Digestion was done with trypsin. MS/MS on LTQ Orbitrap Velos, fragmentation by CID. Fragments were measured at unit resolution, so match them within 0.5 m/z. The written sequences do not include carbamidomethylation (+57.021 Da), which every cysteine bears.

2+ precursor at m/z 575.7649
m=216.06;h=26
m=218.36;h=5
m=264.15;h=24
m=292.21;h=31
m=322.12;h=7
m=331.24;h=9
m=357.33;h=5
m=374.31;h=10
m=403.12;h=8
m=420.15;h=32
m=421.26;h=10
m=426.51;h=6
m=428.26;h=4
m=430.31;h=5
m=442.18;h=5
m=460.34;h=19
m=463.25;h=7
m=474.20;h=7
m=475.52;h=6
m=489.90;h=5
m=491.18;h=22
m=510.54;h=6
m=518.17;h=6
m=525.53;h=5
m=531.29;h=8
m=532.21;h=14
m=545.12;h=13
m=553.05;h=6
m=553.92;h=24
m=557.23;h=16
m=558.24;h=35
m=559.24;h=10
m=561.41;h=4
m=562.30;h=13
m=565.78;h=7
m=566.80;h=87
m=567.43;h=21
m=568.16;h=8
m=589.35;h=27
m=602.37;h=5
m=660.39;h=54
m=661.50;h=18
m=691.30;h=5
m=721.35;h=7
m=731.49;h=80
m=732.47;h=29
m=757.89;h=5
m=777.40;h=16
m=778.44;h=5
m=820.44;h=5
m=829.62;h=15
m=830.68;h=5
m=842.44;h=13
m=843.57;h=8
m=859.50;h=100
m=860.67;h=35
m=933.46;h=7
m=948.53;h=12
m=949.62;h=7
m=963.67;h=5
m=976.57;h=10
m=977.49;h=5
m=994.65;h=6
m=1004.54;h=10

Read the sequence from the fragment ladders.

Given a precursor m/z of 575.7649 and a charge of 2+, the neutral mass equals 1149.515 Da.

The y series is read from the C-terminus and starts from water plus a proton (19.018):
y(n) 331.24: +312.22 = a mass that would fit R + R
y(n) 460.34: +129.10 = E
y(n) 589.35: +129.01 = E
y(n) 660.39: +71.04 = A
y(n) 731.49: +71.10 = A
y(n) 859.50: +128.01 = K/Q
Remaining mass between the last y ion and MH+: 291.02 = possibly C(+57.02) + M, or K/Q + Y (order not shown)

b series, reading in from the N-terminus, initial value a proton (1.007):
b2 292.21: +291.20 = possibly C(+57.02) + M, or K/Q + Y (order not shown)
b3 420.15: +127.94 = K/Q
b4 491.18: +71.03 = A
b5 562.30: +71.12 = A
b6 691.30: +129.00 = E
b7 820.44: +129.14 = E
b8 933.46: +113.02 = L/I
b9 1004.54: +71.08 = A
Final b -> MH+ less water: 127.97 = K/Q

Partial sequence: <291.20>(K/Q)AAEELA(K/Q). L is written for L/I.

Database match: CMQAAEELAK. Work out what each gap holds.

291.20 Da is C(+57.02)M, whose residues add up to 291.071.
Total: 1149.516 Da calculated, 1149.515 Da from the precursor.

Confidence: high
Peak identities: 264.15 -> a2, 292.21 -> b2, 331.24 -> y3, 403.12 -> b3-17, 420.15 -> b3, 421.26 -> b3 isotope, 430.31 -> y8^2+, 460.34 -> y4, 463.25 -> a4, 474.20 -> b4-17, 491.18 -> b4, 562.30 -> b5, 566.80 -> p-18^2+, 589.35 -> y5, 660.39 -> y6, 661.50 -> y6 isotope, 691.30 -> b6, 731.49 -> y7, 732.47 -> y7 isotope, 820.44 -> b7, 842.44 -> y8-17, 843.57 -> y8-17 isotope, 859.50 -> y8, 860.67 -> y8 isotope, 933.46 -> b8, 1004.54 -> b9